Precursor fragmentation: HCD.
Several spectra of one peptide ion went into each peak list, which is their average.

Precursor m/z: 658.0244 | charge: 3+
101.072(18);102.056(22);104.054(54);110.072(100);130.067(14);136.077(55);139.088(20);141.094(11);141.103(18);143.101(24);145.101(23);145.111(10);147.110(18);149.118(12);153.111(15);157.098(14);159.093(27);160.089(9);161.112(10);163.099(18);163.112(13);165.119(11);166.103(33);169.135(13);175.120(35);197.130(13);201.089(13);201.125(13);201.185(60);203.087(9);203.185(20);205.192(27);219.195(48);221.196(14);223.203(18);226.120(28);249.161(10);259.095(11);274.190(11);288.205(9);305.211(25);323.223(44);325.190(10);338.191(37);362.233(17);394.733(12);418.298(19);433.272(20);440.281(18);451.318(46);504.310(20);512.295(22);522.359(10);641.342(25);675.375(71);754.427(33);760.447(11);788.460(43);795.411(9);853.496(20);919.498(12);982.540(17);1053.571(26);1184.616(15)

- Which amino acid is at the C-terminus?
  R, that is, arginine.

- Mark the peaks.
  {"102.056": "imm(E)", "104.054": "imm(M)", "110.072": "imm(H)", "175.120": "y1", "288.205": "y2", "305.211": "whole tag", "362.233": "b1", "433.272": "b2", "504.310": "b3", "512.295": "y4", "641.342": "y5", "675.375": "b5", "754.427": "y6", "788.460": "b6", "853.496": "y7", "919.498": "b7", "982.540": "y8", "1053.571": "y9", "1184.616": "y10"}

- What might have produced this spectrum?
  (+304.21)-GAANGLMAEVLESHIR, very strong, 99%

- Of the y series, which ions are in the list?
  y1, y2, y4, y5, y6, y7, y8, y9 and y10.

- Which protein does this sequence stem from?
  Transcriptional repressor FrmR (frmR, P0AAP3), residues 47 to 62.